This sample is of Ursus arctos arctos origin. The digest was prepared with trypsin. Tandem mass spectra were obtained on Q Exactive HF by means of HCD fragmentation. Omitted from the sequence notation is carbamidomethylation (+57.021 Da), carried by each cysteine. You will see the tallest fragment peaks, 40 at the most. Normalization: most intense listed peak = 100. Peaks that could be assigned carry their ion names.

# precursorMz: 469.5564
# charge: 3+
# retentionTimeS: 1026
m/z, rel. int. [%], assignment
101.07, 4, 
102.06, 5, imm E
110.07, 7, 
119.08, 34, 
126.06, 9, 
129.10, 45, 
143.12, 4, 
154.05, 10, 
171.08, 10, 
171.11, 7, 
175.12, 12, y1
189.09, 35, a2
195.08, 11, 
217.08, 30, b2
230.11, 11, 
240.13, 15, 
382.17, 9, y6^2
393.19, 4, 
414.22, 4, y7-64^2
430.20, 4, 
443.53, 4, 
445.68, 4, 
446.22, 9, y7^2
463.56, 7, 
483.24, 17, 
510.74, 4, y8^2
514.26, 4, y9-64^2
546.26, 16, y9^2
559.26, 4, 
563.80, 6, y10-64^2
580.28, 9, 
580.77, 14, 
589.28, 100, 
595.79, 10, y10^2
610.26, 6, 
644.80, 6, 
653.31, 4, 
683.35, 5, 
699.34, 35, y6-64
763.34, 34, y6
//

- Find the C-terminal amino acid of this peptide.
  Arginine, written R.

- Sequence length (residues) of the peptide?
  It has 12 residues.

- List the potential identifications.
  1) SEVAEKPM[+15.9949]ETNR, confident, 99%

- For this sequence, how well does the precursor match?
  The theoretical m/z is 469.5575, which gives an error of -2.4 ppm.

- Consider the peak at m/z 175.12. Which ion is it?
  For m/z 175.12, the assignment is y1: the last residue (R), charge 1+.